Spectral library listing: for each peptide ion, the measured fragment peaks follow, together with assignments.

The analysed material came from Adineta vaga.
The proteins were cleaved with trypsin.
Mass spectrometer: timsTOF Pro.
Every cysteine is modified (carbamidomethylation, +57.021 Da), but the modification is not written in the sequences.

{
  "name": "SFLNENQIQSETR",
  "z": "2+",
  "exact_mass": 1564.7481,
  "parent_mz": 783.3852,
  "ions": [[398.225, 40], [405.211, 57, "y3"], [418.212, 42], [478.192, 63], [492.242, 260, "y4"], [501.201, 53], [501.266, 70], [503.285, 80], [511.253, 51], [548.215, 50], [572.291, 49], [591.277, 86, "b5"], [602.280, 124, "y5-18"], [610.802, 114], [615.318, 43], [620.302, 473, "y5"], [621.229, 42], [654.309, 62], [661.341, 80], [662.283, 42], [662.834, 125], [672.322, 47], [680.307, 70], [693.329, 47], [723.337, 46], [733.390, 210, "y6"], [735.364, 41], [740.375, 49], [747.359, 60], [758.333, 54], [767.365, 63], [775.330, 48], [776.288, 50], [776.332, 95], [815.350, 56], [833.372, 109, "b7"], [861.450, 188, "y7"], [862.753, 41], [894.452, 45], [918.498, 44], [928.442, 84, "b8-18"], [933.448, 68], [967.446, 44], [975.491, 199, "y8"], [978.547, 44], [1038.566, 378], [1104.523, 86, "y9"], [1105.507, 74], [1105.551, 59], [1218.566, 56, "y10"], [1219.583, 122], [1296.604, 93], [1331.664, 185, "y11"], [1505.749, 88], [1546.748, 185], [1548.684, 103], [1564.671, 602], [1564.755, 999], [1566.817, 544], [1567.669, 872], [1568.577, 110], [2324.023, 95], [2921.469, 150], [5000.000, 265]]
}
Posterior probability: 0.99

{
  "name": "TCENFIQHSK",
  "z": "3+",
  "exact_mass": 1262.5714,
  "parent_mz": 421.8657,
  "ions": [[234.148, 197, "y2"], [260.091, 96], [285.053, 86], [290.078, 257], [316.174, 93], [322.104, 99], [336.133, 238], [353.156, 115, "internal QHS"], [353.167, 162], [353.196, 210, "y3-18"], [371.204, 755, "y3"], [375.206, 195, "internal NFI"], [380.214, 99, "y6(2+)"], [391.129, 432, "b3"], [391.159, 118], [392.168, 88], [398.124, 84], [423.914, 100], [427.221, 93], [444.120, 94], [461.155, 137], [464.220, 152], [477.181, 152, "a4"], [477.750, 90], [481.252, 468, "y4-18"], [482.234, 999, "y4-17"], [482.248, 317], [482.266, 190], [484.740, 99], [492.757, 92, "y8-18(2+)"], [499.264, 433, "y4"], [500.258, 203], [502.716, 93], [503.236, 126], [505.173, 520, "b4"], [507.165, 149], [521.690, 86], [535.764, 93], [539.201, 109], [551.193, 267, "internal CENF"], [581.780, 93, "y9(2+)"], [600.181, 87], [612.347, 775, "y5"], [617.198, 150], [634.236, 91, "b5-18"], [638.258, 135], [652.247, 93, "b5"], [683.310, 112], [684.311, 170], [693.337, 117], [696.308, 99], [716.371, 226], [728.347, 182], [757.335, 88], [759.420, 490, "y6"], [769.358, 183], [807.233, 270], [856.432, 87, "y7-17"], [873.455, 160, "y7"], [875.467, 150], [884.423, 176], [1003.481, 142], [1146.513, 297], [1147.526, 305]]
}
Posterior probability: 0.99